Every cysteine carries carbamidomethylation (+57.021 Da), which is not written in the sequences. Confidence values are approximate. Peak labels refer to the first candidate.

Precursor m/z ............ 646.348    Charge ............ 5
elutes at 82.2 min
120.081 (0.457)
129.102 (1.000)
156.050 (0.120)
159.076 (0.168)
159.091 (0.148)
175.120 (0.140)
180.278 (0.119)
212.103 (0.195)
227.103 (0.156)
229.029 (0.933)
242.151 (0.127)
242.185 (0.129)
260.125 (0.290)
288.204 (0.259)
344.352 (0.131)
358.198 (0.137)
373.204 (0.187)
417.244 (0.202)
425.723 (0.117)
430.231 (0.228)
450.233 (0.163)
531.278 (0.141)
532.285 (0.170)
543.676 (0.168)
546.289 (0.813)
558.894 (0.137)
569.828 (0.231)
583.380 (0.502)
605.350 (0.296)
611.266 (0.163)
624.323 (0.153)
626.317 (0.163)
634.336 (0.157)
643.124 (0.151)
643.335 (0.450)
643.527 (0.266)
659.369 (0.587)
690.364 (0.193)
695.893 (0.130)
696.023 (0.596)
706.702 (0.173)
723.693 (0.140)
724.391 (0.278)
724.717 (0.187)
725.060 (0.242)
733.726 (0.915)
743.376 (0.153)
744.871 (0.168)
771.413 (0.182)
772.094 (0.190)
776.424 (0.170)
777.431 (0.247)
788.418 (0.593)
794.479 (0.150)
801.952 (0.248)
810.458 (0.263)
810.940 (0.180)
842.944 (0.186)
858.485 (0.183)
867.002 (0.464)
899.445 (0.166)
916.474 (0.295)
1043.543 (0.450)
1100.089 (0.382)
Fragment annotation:
mz,ion
175.120,y1
288.204,y2
417.244,y3
450.233,y7-NH3(2+)
546.289,y4
659.369,y5
696.023,b19(3+)
733.726,b20(3+)
771.413,b21(3+)
788.418,y6
899.445,b8-NH3
916.474,b8
1043.543,b19(2+)
1100.089,b20(2+)
Candidate: KTLLDTEDKLKGAREENSGLLQELEELR (0.90)
Formula: C137H235N39O50 | Calculated mass: 3226.7045 Da | Intensity explained: 33% | Bonds covered: 10 of 27 | Protein: CAP-Gly domain-containing linker protein 1 (CLIP1, P30622) | Protein's organism: Homo sapiens | Observed mass: 3226.704 Da | Residues whose order the peaks leave open: K1-D8, K9-G19

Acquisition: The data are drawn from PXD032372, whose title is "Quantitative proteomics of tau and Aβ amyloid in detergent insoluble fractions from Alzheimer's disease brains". Source species: Homo sapiens. Conditions of this sample: material: frontal cortex; clinical group: Alzheimer's disease. The digest was prepared with Lys-N. Measured on Orbitrap Eclipse (HCD).